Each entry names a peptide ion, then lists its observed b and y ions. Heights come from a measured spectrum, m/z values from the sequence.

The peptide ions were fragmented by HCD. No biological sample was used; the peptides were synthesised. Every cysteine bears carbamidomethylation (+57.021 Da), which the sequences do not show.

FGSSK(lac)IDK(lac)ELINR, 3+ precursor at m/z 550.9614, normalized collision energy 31
145.085	1	y2++
175.119	38	y1
201.627	5	y3++
205.097	13	b2
258.169	7	y4++
289.162	48	y2
292.129	8	b3
346.684	1	b6++
379.161	5	b4
402.246	96	y3
422.748	6	y6++
480.261	3	y7++
504.256	1	b8++
515.330	100	y4
536.803	1	y8++
568.777	1	b9++
579.277	20	b5
636.862	1	y9++
644.373	81	y5
680.378	1	y10++
692.361	13	b6
752.404	1	y12++
807.388	13	b7
844.489	21	y6
959.516	23	y7
1007.504	3	b8
1072.600	4	y8
1136.547	5	b9
1249.631	1	b10
1272.716	1	y9

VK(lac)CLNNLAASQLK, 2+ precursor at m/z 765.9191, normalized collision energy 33
147.113	11	y1
260.197	17	y2
300.192	100	b2
388.255	10	y3
475.287	46	y4
546.325	47	y5
617.362	55	y6
730.446	25	y7
844.489	29	y8
958.532	61	y9
1071.616	54	y10
1143.583	2	b10
1271.641	17	b11

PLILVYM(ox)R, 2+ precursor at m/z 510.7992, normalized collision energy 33
175.119	17	y1
211.144	100	b2
322.154	2	y2
324.228	25	b3
437.312	8	b4
485.218	13	y3
584.286	23	y4
697.370	44	y5
810.454	45	y6
923.538	16	y7

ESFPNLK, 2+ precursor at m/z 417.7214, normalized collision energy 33
147.113	100	y1
217.082	2	b2
236.150	8	y4++
260.197	12	y2
374.240	13	y3
471.293	43	y4
618.361	6	y5
705.393	1	y6

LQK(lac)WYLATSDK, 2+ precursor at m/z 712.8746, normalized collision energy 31
147.113	100	y1
242.150	48	b2
262.140	17	y2
349.172	27	y3
442.266	44	b3
450.219	28	y4
492.245	2	y8++
521.257	35	y5
592.303	11	y9++
628.345	9	b4
634.341	38	y6
639.822	8	b10++
656.333	7	y10++
791.409	2	b5
797.404	48	y7
983.483	56	y8
1163.609	6	b9
1183.599	46	y9
1311.658	1	y10

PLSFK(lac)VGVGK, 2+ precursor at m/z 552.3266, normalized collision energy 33
147.113	7	y1
204.134	29	y2
211.144	33	b2
298.176	14	b3
303.203	7	y3
323.184	1	b5++
360.224	37	y4
401.229	1	b7++
403.742	1	y7++
445.245	2	b4
447.258	4	y8++
459.293	27	y5
503.800	1	y9++
645.361	8	b5
659.409	16	y6
744.429	3	b6
801.451	5	b7
806.477	18	y7
893.509	100	y8
900.519	2	b8
1006.593	34	y9

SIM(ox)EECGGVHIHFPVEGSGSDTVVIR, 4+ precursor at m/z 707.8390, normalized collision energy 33
175.119	55	y1
201.123	60	b2
288.203	28	y2
348.159	22	b3
387.271	91	y3
395.227	3	y7++
477.201	6	b4
486.340	62	y4
587.388	95	y5
606.244	5	b5
658.346	27	y13++
688.360	7	y20+++
702.414	62	y6
731.880	8	y14++
789.446	52	y7
800.410	7	y15++
846.468	85	y8
925.481	8	y17++
933.500	35	y9
948.424	4	b17++
990.521	100	y10
1032.037	13	y20++
1063.967	10	b20++
1112.052	8	y21++
1119.564	88	y11
1218.632	19	y12
1315.685	56	y13
1462.754	9	y14
1599.812	5	y15

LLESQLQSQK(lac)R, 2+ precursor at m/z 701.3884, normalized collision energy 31
175.119	43	y1
227.175	86	b2
356.218	11	b3
359.696	1	y5++
375.235	20	y2
416.238	3	y6++
443.250	7	b4
503.294	16	y3
523.783	2	y8++
571.309	40	b5
590.326	85	y4
644.846	1	y10++
718.384	69	y5
812.451	8	b7
831.468	100	y6
959.527	24	y7
1027.542	1	b9
1046.559	68	y8
1175.601	72	y9
1227.658	1	b10
1288.686	7	y10

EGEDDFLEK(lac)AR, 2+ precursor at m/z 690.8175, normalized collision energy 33
175.119	39	y1
187.071	26	b2
246.156	24	y2
431.141	5	b4
446.272	50	y3
575.315	100	y4
688.399	96	y5
835.467	55	y6
950.494	42	y7
1065.521	48	y8
1194.564	7	y9
1251.585	8	y10

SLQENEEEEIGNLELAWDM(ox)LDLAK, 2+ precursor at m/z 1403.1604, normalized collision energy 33
147.113	36	y1
218.150	70	y2
329.182	41	b3
331.234	53	y3
446.261	65	y4
559.345	29	y5
572.267	29	b5
701.310	53	b6
706.380	66	y6
821.407	60	y7
1007.487	100	y8
1078.524	76	y9
1191.608	42	y10
1320.650	52	y11
1433.734	37	y12
1604.799	59	y14